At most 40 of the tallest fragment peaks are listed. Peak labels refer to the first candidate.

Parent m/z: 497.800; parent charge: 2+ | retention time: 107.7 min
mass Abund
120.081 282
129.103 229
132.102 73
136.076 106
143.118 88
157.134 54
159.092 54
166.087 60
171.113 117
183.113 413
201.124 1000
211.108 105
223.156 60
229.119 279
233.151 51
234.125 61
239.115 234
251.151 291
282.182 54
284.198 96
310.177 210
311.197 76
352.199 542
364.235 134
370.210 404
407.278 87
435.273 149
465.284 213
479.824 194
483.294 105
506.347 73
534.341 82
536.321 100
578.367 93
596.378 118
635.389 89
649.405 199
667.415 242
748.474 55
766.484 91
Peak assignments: 132.10 y1, 143.12 int(VA-CO), 171.11 int(VA), 201.12 a2, 211.11 b2-H2O, 223.16 int(LH-CO), 229.12 b2, 233.15 y2, 239.12 int(HT), 251.15 int(LH), 284.20 int(VAL), 310.18 b3-H2O, 352.20 y3-H2O, 364.24 int(LLH), 370.21 y3, 435.27 int(ALLH), 465.28 y4-H2O, 483.29 y4, 578.37 y5-H2O, 596.38 y5, 649.41 y6-H2O, 667.42 y6, 748.47 y7-H2O, 766.48 y7
Possible identities:
#1 EVVALLHTL: confident, 99%
Modifications: none
Calculated mass: 993.5859 Da
Matched intensity: 71%
Cleavages seen: 7 of 8
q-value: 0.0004
Taxon: Homo sapiens
Neutral mass: 993.585 Da
Order not fixed by the main ion series: E1-V2

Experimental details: Sample species: Homo sapiens. Sample details: material: lung tumor tissue; clinical group: non-small cell lung carcinoma; extract: MHC class I immunoprecipitation (W6/32), eluted peptides. Digestion: none; peptides measured without protease treatment. The mass spectrometer was orbitrap.